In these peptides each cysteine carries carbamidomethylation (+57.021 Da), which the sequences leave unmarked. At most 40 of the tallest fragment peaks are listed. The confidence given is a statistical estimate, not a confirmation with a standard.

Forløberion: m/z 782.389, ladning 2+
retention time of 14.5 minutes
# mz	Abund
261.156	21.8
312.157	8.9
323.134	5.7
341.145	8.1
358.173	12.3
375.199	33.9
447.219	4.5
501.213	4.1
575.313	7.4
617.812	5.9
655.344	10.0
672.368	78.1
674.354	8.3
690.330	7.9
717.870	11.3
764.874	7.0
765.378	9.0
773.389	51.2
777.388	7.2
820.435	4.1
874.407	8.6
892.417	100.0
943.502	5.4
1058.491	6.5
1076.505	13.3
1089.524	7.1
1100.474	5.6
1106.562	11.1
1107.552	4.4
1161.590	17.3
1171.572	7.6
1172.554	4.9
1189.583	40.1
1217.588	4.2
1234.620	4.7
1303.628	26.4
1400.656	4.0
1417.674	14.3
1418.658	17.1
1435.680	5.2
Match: ESLQYRDPSINNK - high
Modified residues: none | Molecular formula: C66H106N20O24 | Theoretical neutral mass: 1562.7689 Da | Share of listed intensity explained: 87% | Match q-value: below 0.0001 | Taxon: Myxococcus xanthus | Precursor neutral mass: 1562.763 Da | Stretches of unproven order: none
What each peak is: y2 261.156 | b3-18 312.157 | y3-17 358.173 | y3 375.199 | y5 575.313 | y10(2+) 617.812 | y6-17 655.344 | y6 672.368 | y11(2+) 674.354 | y12(2+) 717.870 | prec-18(2+) 773.389 | b6 777.388 | b7-18 874.407 | b7 892.417 | y8 943.502 | b9-18 1058.491 | b9 1076.505 | y9-17 1089.524 | y9 1106.562 | a10 1161.590 | b10-18 1171.572 | b10-17 1172.554 | b10 1189.583 | y10-17 1217.588 | y10 1234.620 | b11 1303.628 | b12-17 1400.656 | b12 1417.674

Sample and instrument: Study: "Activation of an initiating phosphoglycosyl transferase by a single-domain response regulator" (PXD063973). Source species: Myxococcus xanthus DK 1622. Sample details: strain: DK1622 background; material: cells. The protein sample was treated with trypsin for digestion. Fragment spectra were generated by HCD and measured on Orbitrap Exploris 480.